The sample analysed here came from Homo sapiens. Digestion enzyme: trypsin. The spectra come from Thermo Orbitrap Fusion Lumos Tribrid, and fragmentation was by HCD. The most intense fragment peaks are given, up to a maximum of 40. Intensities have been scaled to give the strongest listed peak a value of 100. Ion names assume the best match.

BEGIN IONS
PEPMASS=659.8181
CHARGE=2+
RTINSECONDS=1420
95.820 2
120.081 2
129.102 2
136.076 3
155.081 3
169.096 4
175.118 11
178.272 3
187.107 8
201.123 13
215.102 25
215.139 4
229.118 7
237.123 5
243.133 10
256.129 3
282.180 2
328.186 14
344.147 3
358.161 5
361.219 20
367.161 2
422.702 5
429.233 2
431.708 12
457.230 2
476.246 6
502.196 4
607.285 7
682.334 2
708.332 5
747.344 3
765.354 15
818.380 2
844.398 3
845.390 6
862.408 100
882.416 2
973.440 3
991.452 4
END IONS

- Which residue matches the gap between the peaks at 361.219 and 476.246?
  The peaks are 115.027 apart, matching aspartate (D) with residue mass 115.027.

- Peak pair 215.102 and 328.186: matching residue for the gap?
  The gap equals 113.084 and corresponds to leucine or isoleucine (L/I), which has a residue mass of 113.084.

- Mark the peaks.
  862.408	y(8)
215.102	b(2)
361.219	y(3)
765.354	y(7)
328.186	b(3)
201.123	internal DL-CO
431.708	y(8)++
175.118	y(1)
243.133	internal LE
187.107	a(2)
229.118	internal DL
607.285	y(5)
476.246	y(4)
708.332	y(6)
422.702	y(8)-H2O++
358.161	internal DLE
502.196	internal PGTMD
991.452	y(9)
215.139	internal LE-CO
844.398	y(8)-H2O
256.129	internal PGT
973.440	y(9)-H2O
155.081	internal PG
747.344	y(7)-H2O
457.230	b(4)
429.233	a(4)

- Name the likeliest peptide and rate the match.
  #1 VDLEPGTMDSVR (prob. 99%)

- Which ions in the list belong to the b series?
  b2, b3 and b4.

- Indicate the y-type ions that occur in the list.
  y1, y3, y4, y5, y6, y7, y8 and y9.

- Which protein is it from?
  Tubulin beta-3 chain (TUBB3, Q13509), residues 66 to 77 (shared; other genes: 7).

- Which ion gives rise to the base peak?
  mz=862.408; ion=y(8); description=the last 8 residues (PGTMDSVR), charge 1+